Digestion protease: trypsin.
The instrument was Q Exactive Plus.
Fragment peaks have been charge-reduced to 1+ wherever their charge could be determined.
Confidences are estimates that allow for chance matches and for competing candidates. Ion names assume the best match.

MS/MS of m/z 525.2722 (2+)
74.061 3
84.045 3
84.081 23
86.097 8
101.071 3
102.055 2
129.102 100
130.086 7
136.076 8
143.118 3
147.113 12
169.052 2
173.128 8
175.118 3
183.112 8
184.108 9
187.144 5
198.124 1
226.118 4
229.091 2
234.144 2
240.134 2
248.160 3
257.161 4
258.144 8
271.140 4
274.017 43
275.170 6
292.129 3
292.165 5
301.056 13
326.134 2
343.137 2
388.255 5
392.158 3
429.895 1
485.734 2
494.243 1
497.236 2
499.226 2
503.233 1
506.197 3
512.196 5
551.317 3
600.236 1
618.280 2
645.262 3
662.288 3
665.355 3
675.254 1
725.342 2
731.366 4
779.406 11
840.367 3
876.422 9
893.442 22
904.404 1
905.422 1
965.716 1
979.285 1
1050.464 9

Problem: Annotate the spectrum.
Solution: 84.045 = Q-NH3 immonium; 84.081 = K-NH3 immonium; 86.097 = L/I immonium; 101.071 = Q immonium; 129.102 = a1; 130.086 = y1-NH3; 136.076 = Y immonium; 147.113 = y1; 229.091 = int NN; 257.161 = y2-H2O; 258.144 = y2-NH3; 271.140 = b2; 275.170 = y2; 343.137 = int NNN; 388.255 = y3; 392.158 = int NNY; 499.226 = b4; 506.197 = int NNNY; 551.317 = y4; 645.262 = b5-NH3; 662.288 = b5; 665.355 = y5; 779.406 = y6; 876.422 = y7-NH3; 893.442 = y7

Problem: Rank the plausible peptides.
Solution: (cam)-VNNNYIQK
Posterior probability: 0.90

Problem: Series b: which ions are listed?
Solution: b2, b4 and b5.

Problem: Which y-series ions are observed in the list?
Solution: y1, y2, y3, y4, y5, y6 and y7.